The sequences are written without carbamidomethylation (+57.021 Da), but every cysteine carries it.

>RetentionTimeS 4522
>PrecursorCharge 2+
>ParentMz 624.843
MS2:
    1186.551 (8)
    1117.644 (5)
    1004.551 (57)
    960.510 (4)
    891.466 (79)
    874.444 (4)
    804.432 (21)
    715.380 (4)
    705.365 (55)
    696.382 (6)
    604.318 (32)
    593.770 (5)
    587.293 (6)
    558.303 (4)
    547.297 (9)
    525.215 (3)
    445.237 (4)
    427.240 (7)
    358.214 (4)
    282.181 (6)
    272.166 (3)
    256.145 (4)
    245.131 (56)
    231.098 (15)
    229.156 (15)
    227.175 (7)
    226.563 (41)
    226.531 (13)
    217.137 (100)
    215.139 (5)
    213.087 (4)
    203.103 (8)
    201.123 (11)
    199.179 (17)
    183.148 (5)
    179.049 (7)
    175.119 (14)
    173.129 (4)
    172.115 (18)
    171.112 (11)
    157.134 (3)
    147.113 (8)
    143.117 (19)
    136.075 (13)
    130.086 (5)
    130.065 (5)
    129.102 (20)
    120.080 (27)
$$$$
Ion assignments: {"175.119": "y1 +R", "547.297": "y4 +PFQ", "604.318": "y5 +G", "705.365": "y6 +T", "804.432": "y7 +V", "891.466": "y8 +S", "1004.551": "y9 +I", "245.131": "b2 +MI", "358.214": "b3 +I", "587.293": "y5-NH3", "874.444": "y8-NH3", "427.240": "b4-H2O", "217.137": "a2", "173.129": "internal-IS-CO", "199.179": "internal-II-CO", "201.123": "internal-IS", "227.175": "internal-II", "120.080": "Imm-F"}
Peptide candidates:
  MIISVTGPFQR (99%)
Mods: none
Molecular formula: C56H93N15O15S
Monoisotopic mass: 1247.6696 Da
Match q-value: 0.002
From protein: ABC transporter substrate-binding protein (CBS1_02595, A0ABX5QQR4)
Taxon: Fervidobacterium changbaicum
Measured neutral mass: 1247.671 Da
Termini: one end was not made by the enzyme

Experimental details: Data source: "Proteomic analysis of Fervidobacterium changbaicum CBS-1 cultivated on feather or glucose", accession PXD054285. The sample is from Fervidobacterium changbaicum. Sample conditions: strain: CBS-1; genome: CP026721. Protein digestion was performed with trypsin. Tandem mass spectra were obtained on Orbitrap Exploris 480.